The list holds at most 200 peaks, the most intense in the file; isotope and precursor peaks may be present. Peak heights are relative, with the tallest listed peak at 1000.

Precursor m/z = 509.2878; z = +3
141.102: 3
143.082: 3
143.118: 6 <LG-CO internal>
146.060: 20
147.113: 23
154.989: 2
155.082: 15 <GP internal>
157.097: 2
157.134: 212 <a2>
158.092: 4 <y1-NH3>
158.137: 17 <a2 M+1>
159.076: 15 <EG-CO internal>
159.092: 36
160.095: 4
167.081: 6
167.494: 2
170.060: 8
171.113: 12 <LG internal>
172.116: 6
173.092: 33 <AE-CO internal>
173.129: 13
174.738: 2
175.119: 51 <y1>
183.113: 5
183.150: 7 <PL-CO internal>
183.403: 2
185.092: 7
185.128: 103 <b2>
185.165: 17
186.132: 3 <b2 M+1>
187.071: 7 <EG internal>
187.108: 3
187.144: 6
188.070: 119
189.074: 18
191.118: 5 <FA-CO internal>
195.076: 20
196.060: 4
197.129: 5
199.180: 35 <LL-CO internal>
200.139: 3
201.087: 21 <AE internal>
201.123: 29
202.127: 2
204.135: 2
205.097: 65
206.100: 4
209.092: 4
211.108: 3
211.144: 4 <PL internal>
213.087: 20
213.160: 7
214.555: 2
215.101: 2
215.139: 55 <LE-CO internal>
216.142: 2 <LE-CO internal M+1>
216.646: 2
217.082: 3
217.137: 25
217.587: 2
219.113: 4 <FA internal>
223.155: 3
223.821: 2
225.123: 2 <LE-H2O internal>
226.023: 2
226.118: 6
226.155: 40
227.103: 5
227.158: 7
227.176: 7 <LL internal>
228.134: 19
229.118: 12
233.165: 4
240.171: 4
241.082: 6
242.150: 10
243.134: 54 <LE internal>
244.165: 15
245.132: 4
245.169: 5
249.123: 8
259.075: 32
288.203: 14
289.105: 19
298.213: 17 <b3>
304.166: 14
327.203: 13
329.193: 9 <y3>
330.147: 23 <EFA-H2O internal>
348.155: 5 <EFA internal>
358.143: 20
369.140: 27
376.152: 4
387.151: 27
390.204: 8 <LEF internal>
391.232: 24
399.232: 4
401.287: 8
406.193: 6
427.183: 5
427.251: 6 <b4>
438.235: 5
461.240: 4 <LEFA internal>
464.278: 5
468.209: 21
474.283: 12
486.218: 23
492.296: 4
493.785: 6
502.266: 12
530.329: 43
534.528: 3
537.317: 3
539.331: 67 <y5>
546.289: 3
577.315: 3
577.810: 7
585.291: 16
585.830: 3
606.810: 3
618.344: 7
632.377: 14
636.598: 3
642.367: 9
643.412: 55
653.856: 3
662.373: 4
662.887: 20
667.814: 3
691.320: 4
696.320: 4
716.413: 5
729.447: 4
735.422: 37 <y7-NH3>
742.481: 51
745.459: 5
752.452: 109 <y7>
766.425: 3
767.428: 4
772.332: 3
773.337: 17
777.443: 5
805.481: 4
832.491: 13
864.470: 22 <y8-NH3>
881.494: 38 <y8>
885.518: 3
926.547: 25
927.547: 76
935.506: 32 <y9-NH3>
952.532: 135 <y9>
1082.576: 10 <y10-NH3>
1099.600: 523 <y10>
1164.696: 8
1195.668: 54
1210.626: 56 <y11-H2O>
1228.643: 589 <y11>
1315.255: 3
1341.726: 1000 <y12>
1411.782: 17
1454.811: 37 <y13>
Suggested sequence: ALLEFAEGRPLGPR
ID confidence: secure
Cleavages seen: 10 of 13
Protein: DNA-directed RNA polymerase, mitochondrial (Polrmt, Q8BKF1)
Residues: 794-807
Organism: Mus musculus
Neutral mass: 1524.842 Da

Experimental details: Material from Mus musculus was analysed. Conditions of this sample: material: RNA pull-down eluate from differentiated neuronal cell lysate; extract: desthiobiotinylated RNA affinity purification. Proteolysis: trypsin. Which instrument? Q Exactive HF. Peaks come from MaxQuant's processed lists, in which most multiply charged fragments are given as 1+.